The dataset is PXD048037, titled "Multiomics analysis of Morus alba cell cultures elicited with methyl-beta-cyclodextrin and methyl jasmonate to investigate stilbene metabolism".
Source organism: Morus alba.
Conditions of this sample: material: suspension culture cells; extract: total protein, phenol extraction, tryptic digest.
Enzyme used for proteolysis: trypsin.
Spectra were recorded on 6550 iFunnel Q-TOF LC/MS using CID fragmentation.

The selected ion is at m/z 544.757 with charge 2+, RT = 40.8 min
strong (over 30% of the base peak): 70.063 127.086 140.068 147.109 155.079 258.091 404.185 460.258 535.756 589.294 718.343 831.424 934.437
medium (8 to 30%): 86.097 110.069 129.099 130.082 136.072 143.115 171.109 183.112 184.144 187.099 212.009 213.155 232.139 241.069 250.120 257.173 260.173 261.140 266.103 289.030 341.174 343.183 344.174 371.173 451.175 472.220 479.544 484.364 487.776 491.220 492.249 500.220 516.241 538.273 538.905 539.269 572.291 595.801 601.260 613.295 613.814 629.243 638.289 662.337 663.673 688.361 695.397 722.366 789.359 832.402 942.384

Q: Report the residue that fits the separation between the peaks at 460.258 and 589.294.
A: The peaks are 129.036 apart, matching glutamate (E) with residue mass 129.043.

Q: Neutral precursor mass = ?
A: Applying (m/z − 1.00728) × 2 yields 1087.499 Da.

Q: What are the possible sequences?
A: GPCLEEPICK
Confidence: 99%

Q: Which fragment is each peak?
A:
- Imm-P, 70.06
- Imm-L/I, 86.10
- a2, 127.09
- y1, 147.11
- b2, 155.08
- y2, 250.12
- b3, 258.09
- b4, 371.17
- y4, 460.26
- a5, 472.22
- b5, 500.22
- y9++, 516.24
- p-H2O++, 535.76
- y5, 589.29
- y6, 718.34
- y7, 831.42
- y8, 934.44
- b9, 942.38